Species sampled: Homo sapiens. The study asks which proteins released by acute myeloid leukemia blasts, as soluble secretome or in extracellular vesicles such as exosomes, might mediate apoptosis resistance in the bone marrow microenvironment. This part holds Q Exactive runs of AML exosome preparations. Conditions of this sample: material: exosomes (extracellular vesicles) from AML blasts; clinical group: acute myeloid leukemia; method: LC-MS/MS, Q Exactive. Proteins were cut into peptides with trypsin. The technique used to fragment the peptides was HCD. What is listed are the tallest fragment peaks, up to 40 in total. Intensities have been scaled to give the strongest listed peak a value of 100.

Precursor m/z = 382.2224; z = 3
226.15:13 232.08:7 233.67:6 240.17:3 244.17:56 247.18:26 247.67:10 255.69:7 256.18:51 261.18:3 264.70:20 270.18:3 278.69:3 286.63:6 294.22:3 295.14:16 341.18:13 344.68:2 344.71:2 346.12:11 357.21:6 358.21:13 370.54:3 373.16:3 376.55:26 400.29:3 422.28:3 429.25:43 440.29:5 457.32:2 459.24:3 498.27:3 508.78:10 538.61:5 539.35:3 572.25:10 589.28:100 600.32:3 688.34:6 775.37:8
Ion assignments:
244.17  y2 +PK
358.21  y3 +N
429.25  y4 +A
589.28  y5 +C(cam)
295.14  y5++
688.34  y6 +V
344.68  y6++
775.37  y7 +S
508.78  y9++ +KL
457.32  b4
278.69  b5++ +V
226.15  y2-H2O
341.18  y3-NH3
572.25  y5-NH3
286.63  y5-NH3++
240.17  b2-NH3
440.29  b4-NH3
539.35  b5-NH3
270.18  b5-NH3++
376.55  p-NH3+++
232.08  int(C(cam)A)
346.12  int(C(cam)AN)
Sequence: KKLSVC(cam)ANPK
Confidence: 99%
Calculated monoisotopic mass: 1143.6434 Da | Mass error: +1.7 ppm | Bond coverage: 7 of 9 | Protein's organism: Homo sapiens | Order not shown by the fragments: K2-L3, P9-K10